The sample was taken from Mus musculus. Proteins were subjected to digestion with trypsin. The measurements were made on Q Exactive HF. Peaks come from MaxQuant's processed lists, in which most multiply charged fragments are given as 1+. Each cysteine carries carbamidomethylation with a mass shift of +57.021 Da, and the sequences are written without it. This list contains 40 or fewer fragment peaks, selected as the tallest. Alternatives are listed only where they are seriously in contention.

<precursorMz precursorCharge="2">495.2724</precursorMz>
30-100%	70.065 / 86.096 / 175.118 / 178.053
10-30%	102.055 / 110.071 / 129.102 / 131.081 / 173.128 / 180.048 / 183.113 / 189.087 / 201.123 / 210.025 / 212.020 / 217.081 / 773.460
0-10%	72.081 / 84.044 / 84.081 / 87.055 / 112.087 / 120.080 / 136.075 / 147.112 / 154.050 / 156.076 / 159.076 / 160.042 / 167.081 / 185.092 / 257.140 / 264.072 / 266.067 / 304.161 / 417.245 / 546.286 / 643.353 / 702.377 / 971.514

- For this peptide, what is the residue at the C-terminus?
  Arginine [R].

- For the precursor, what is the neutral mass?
  The m/z less the proton mass (1.00728), all multiplied by 2, is 988.530 Da.

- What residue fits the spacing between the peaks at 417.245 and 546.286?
  They sit 129.041 apart, and that matches glutamate (E) (residue mass 129.043).

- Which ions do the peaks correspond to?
  175.118 (y(1) +R), 304.161 (y(2) +E), 417.245 (y(3) +I), 546.286 (y(4) +E), 201.123 (b(2) +SL), 183.113 (b(2)-H2O), 173.128 (a(2)), 84.044 (immonium E-H2O), 86.096 (immonium L/I), 102.055 (immonium E), 112.087 (immonium R-NH3)

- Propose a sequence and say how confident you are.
  SLRSEIER, probability 98%

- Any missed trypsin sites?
  1 left uncut: after R3.

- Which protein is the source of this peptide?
  Desmoplakin (Dsp, E9Q557), residues 1906 to 1913.